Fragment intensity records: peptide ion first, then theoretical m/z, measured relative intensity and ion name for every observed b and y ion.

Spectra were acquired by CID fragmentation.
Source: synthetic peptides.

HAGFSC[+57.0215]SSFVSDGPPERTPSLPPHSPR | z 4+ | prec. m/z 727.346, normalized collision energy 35
248.635	5	y4²⁺
272.172	5	y2
297.161	5	y5²⁺
345.688	44	y6²⁺
359.204	10	y3
374.148	5	b7²⁺
402.230	5	y7²⁺
413.193	5	b4
417.664	2	b8²⁺
445.746	5	y8²⁺
458.581	2	y12³⁺
491.198	7	b9²⁺
494.272	5	y9²⁺
496.263	12	y4
500.225	10	b5
523.283	32	y14³⁺
540.732	20	b10²⁺
542.290	39	y15³⁺
544.796	5	y10²⁺
580.632	12	y16³⁺
584.248	27	b11²⁺
593.315	34	y5
609.643	24	y17³⁺
622.847	10	y11²⁺
640.616	12	b18³⁺
641.761	12	b12²⁺
642.666	34	y18³⁺
660.256	27	b6
670.272	37	b13²⁺
672.967	15	b19³⁺
690.368	56	y6
691.689	51	y19³⁺
701.978	10	b20³⁺
718.799	85	b14²⁺
720.699	2	y20³⁺
735.894	17	y13²⁺
739.672	2	b21³⁺
747.288	12	b7
749.710	7	y21³⁺
767.325	5	b15²⁺
772.023	7	b22³⁺
784.421	88	y14²⁺
803.452	17	y7
804.374	10	b23³⁺
812.931	100	y15²⁺
831.846	10	b16²⁺
834.320	27	b8
850.061	12	b24³⁺
870.445	63	y16²⁺
879.071	12	b25³⁺
881.087	12	y24³⁺
890.484	10	y8
900.094	27	y25³⁺
909.897	7	b17²⁺
911.422	12	b26³⁺
913.961	83	y17²⁺
923.773	20	y26³⁺
960.421	27	b18²⁺
963.495	54	y18²⁺
981.388	39	b9
987.537	7	y9
1008.947	10	b19²⁺
1037.029	10	y19²⁺
1052.463	17	b20²⁺
1080.457	20	b10
1109.005	68	b21²⁺
1124.061	5	y21²⁺
1167.489	5	b11
1274.587	7	b24²⁺
1282.516	12	b12
1339.537	10	b13

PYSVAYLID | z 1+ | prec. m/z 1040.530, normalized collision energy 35
348.155	4	b3
447.224	9	b4
518.261	9	b5
523.276	1	y4
594.313	2	y5
681.324	39	b6
693.382	2	y6
780.414	1	y7
794.408	88	b7
907.492	100	b8
943.477	1	y8

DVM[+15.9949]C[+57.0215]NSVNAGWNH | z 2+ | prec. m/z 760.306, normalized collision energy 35
270.120	8	y2
362.138	11	b3
456.199	11	y3
513.220	56	y4
522.169	4	b4
579.741	3	y10²⁺
584.258	38	y5
636.212	12	b5
653.259	100	y11²⁺
698.300	83	y6
702.793	20	y12²⁺
723.244	17	b6
797.369	25	y7
822.312	16	b7
884.401	26	y8
936.355	12	b8
998.444	16	y9
1007.392	33	b9
1064.414	9	b10
1158.474	25	y10
1250.493	11	b11
1305.510	2	y11
1364.536	5	b12

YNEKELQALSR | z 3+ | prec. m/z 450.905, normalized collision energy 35
175.119	4	y1
188.121	2	y3²⁺
223.640	3	y4²⁺
262.151	28	y2
268.129	2	b4²⁺
278.114	38	b2
287.669	8	y5²⁺
332.650	1	b5²⁺
344.211	2	y6²⁺
375.235	60	y3
389.193	17	b6²⁺
407.156	9	b3
446.272	100	y4
472.780	24	y8²⁺
488.740	17	b8²⁺
535.251	2	b4
537.301	78	y9²⁺
545.282	8	b9²⁺
574.331	24	y5
588.798	2	b10²⁺
594.323	46	y10²⁺
664.294	6	b5
687.415	1	y6
777.378	14	b6
816.457	1	y7
905.436	2	b7
976.473	2	b8

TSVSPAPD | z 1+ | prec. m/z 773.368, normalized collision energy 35
231.098	38	y2
302.135	5	y3
375.187	6	b4
399.187	100	y4
472.240	5	b5
486.219	44	y5
543.277	85	b6
585.288	10	y6
640.330	5	b7

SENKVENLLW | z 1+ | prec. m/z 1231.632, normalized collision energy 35
459.220	6	b4
558.288	18	b5
687.331	16	b6
801.374	10	b7
901.514	3	y7
914.458	39	b8
1015.557	13	y8
1027.542	100	b9